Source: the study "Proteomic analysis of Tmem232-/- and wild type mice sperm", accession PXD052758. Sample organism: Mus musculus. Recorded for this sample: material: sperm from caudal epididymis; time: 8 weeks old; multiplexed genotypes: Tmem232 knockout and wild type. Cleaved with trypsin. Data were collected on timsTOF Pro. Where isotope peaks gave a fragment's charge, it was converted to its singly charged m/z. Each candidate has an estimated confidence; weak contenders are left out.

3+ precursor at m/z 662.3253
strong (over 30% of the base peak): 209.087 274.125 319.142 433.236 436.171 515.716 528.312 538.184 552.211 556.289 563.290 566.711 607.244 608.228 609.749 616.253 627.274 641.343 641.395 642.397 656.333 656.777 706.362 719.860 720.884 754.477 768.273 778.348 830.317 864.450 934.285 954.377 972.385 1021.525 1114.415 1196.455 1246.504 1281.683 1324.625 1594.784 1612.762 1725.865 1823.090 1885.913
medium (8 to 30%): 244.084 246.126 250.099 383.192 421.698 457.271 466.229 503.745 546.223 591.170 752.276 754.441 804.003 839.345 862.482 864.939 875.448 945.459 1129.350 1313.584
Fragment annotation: 457.271 y4, 528.312 y5 +A, 641.395 y6 +L, 754.477 y7 +L, 1281.683 y12, 641.343 y12++, 1612.762 y15 +DSE, 1725.865 y16 +I, 1885.913 y17 +C[Carbamidomethyl], 616.253 b11++, 1594.784 y15-H2O, 607.244 b11-H2O++, 656.333 prec-H2O+++
Suggested sequence: VC[Carbamidomethyl]IDSEHSSDTLLAT[Dehydrated]LNK, probability 0.35
Precursor neutral mass: 1983.954 Da